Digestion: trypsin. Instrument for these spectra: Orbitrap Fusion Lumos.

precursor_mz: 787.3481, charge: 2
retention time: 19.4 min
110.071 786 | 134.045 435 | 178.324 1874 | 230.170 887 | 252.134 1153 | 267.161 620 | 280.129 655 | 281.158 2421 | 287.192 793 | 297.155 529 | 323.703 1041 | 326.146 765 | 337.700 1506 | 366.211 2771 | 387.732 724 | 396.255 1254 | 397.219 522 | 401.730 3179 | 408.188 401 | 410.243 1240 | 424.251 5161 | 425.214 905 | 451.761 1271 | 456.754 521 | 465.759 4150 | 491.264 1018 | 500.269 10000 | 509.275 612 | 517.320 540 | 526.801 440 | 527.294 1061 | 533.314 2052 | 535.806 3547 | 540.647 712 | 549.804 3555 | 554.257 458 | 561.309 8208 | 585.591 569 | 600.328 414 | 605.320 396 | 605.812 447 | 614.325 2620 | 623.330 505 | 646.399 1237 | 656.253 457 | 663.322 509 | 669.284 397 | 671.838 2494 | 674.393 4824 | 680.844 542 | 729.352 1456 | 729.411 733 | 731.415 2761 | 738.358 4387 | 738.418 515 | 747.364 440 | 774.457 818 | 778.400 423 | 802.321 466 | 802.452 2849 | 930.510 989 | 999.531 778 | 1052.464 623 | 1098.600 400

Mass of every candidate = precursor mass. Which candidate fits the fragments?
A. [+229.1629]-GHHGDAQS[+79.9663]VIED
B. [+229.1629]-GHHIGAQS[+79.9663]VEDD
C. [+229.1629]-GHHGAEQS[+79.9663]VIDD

B, which is [+229.1629]-GHHIGAQS[+79.9663]VEDD.

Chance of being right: 99%
Peak labels:
110.071	immonium H
134.045	y1+
230.170	cleaved tag
287.192	b1+
396.255	a2+
401.730	b6++
424.251	b2+
456.754	b7-H2O++
465.759	b7++
500.269	b8-H3PO4++
533.314	a3+
549.804	b9-H3PO4++
561.309	b3+
614.325	b10-H3PO4++
646.399	a4+
671.838	b11-H3PO4++
674.393	b4+
731.415	b5+
738.358	precursor-H3PO4++
774.457	a6+
802.321	y8-H3PO4+
802.452	b6+
930.510	b7+
999.531	b8-H3PO4+
1052.464	y10-H3PO4+
1098.600	b9-H3PO4+